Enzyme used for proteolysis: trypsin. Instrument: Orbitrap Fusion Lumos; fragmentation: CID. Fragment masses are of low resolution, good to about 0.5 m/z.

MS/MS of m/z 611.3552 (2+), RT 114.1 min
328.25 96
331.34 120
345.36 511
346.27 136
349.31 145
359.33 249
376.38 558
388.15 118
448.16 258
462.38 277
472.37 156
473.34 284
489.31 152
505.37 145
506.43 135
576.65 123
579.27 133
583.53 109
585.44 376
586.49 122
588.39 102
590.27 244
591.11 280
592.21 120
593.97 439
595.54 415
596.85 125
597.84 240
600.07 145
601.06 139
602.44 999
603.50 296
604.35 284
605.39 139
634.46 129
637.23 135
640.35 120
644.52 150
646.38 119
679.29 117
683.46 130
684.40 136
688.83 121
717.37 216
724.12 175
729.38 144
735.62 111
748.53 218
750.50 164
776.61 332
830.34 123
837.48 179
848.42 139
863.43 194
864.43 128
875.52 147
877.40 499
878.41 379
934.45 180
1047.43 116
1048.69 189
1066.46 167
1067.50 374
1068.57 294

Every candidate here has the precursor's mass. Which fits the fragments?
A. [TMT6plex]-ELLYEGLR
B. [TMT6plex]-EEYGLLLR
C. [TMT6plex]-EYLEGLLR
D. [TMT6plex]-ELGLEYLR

A
Matched ions (b and y): 11 for A, 4 for B, 4 for C and 6 for D.

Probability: 99%
Peak annotations: 602.44 = parent-H2O++, 345.36 = y3, 877.40 = b5, 585.44 = b3, 359.33 = b1, 748.53 = b4, 863.43 = y7, 934.45 = b6, 750.50 = y6, 472.37 = b2, 637.23 = y5, 864.43 = y7 M+1, 586.49 = b3 M+1, 331.34 = a1, 328.25 = y3-NH3